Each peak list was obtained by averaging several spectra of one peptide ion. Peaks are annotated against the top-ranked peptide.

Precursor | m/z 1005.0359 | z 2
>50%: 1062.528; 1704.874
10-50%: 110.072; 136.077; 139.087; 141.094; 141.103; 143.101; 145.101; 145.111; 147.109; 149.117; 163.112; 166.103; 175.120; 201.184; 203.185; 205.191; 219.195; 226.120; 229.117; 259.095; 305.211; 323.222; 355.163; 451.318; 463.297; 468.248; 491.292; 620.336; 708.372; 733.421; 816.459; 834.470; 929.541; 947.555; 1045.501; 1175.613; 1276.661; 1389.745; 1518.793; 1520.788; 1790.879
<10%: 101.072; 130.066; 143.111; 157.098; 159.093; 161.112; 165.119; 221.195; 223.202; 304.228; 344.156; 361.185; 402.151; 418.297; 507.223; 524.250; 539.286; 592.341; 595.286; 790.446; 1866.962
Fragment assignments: 175.120 (y1+ +R), 361.185 (y3+ +GE), 524.250 (y4+ +Y), 595.286 (y5+ +A), 708.372 (y6+ +L), 1062.528 (y9+ +PQE), 1175.613 (y10+ +I), 1276.661 (y11+ +T), 1389.745 (y12+ +L), 1518.793 (y13+ +E), 491.292 (b1+ +(itraq8)-W), 620.336 (b2+ +E), 733.421 (b3+ +L), 834.470 (b4+ +T), 947.555 (b5+ +I), 344.156 (y3-NH3+), 507.223 (y4-NH3+), 1045.501 (y9-NH3+), 816.459 (b4-H2O+), 929.541 (b5-H2O+), 463.297 (a1+), 592.341 (a2+), 226.120 (int(PQ)), 355.163 (int(PQE)), 468.248 (int(IPQE)), 539.286 (int(PQELA)), 101.072 (Imm-Q), 136.077 (Imm-Y), 159.093 (Imm-W), 305.211 (whole tag)
Rank 1: (itraq8)-WELTIPQELAYGER
Probability correct: 0.99
Modified residues: an iTRAQ 8-plex tag on the N-terminus; Elemental formula: C85[13C]7H141N22[15N]O27; Bond coverage: 10 of 13; From protein: FKBP-type 22 kDa peptidyl-prolyl cis-trans isomerase (fklB, P0A9L3); Position in protein: 171-184; Protein's organism: Escherichia coli; Residues the ladder does not order: P6-E8, G12-E13

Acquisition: Sample from Escherichia coli. Ions fragmented via HCD.